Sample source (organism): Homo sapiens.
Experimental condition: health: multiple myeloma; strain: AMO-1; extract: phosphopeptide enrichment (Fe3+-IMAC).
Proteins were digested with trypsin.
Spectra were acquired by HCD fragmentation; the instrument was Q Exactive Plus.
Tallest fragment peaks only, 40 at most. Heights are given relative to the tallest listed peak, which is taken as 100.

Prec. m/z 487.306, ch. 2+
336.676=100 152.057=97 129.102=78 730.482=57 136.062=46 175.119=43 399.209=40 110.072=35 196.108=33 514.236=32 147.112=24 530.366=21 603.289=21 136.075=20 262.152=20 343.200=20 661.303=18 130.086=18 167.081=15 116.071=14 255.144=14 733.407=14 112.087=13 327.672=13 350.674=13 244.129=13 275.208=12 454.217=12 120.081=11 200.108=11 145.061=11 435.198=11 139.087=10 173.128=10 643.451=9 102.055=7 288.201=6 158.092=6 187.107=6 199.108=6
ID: SGVSLAALKK (0.99)
Formula: C43H80N12O13 | Theoretical neutral mass: 972.5968 Da | Bonds covered: 6 of 9 | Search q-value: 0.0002 | Observed mass: 972.597 Da | Residues the ladder does not order: S1-G2, A6-L8
Fragment assignments:
129.10  y1-H2O
130.09  y1-NH3
145.06  b2
147.11  y1
244.13  b3
275.21  y2
530.37  y5
643.45  y6
730.48  y7